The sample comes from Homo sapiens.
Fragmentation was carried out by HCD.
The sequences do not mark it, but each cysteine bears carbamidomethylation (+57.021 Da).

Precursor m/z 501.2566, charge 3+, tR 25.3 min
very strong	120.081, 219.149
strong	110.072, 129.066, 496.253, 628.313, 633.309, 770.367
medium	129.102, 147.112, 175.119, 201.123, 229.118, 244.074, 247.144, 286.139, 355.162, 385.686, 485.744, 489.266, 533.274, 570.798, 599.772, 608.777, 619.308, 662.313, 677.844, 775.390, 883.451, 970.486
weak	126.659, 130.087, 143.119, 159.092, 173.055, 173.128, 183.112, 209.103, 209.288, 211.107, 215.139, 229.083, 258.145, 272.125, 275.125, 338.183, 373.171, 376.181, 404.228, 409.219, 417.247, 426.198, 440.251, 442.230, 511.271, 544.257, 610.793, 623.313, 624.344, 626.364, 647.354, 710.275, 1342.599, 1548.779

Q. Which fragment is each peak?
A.
m/z 110.072: imm(H)
m/z 120.081: imm(F)
m/z 173.055: DG internal
m/z 173.128: LS-CO internal
m/z 175.119: y1
m/z 183.112: LS-H2O internal
m/z 201.123: LS internal
m/z 219.149: a2
m/z 247.144: b2
m/z 258.145: GLS internal
m/z 272.125: VDG internal
m/z 275.125: HH internal
m/z 286.139: DGL internal
m/z 338.183: SIH internal
m/z 373.171: DGLS internal
m/z 385.686: y6 2+
m/z 409.219: y3
m/z 442.230: y7 2+
m/z 485.744: y8 2+
m/z 496.253: y4
m/z 570.798: y10 2+
m/z 619.308: b6
m/z 628.313: y11 2+
m/z 633.309: y5
m/z 677.844: y12 2+
m/z 770.367: y6
m/z 883.451: y7
m/z 970.486: y8

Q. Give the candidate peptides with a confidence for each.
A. FVDGLSIHHSFSR
Reliability: 99%

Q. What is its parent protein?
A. Cell surface hyaluronidase CEMIP2 (CEMIP2, Q9UHN6), residues 568 to 580.

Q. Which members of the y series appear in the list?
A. y1, y3, y4, y5, y6, y7, y8, y10, y11 and y12.

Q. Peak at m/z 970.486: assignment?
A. Peak at m/z 970.486, assigned y8: the last 8 residues (SIHHSFSR), charge 1+.